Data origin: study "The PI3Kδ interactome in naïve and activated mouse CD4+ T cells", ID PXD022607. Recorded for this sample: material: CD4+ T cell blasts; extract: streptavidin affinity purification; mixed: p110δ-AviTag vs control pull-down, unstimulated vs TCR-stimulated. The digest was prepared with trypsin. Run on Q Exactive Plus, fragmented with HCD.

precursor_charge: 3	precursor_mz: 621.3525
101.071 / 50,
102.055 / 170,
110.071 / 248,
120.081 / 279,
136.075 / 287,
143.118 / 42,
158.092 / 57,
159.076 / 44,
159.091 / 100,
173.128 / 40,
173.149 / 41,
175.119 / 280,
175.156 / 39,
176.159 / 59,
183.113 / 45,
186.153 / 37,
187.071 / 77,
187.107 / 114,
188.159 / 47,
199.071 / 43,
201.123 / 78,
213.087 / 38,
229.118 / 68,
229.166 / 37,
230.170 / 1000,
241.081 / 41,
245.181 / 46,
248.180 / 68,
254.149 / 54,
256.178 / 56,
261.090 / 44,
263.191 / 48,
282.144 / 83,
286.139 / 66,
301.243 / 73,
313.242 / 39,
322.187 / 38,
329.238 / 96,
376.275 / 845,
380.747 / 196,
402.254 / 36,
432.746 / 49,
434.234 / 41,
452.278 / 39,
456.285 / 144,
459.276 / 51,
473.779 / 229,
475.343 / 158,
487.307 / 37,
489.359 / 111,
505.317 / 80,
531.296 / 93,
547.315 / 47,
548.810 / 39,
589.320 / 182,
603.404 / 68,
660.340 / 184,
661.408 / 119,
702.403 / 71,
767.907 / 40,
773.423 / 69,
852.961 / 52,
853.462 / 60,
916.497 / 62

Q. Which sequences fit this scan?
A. (tmt)-VMEIVDADEK(tmt)VR
How sure: very high, 99%
Alternatives: none in contention

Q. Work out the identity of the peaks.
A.
102.055	Imm-E
158.092	y1-NH3
175.119	y1
230.170	cleaved tag
256.178	y2-H2O
301.243	a1
329.238	b1
380.747	y4^2
473.779	y6^2
531.296	y7^2
589.320	b3
702.403	b4
916.497	b6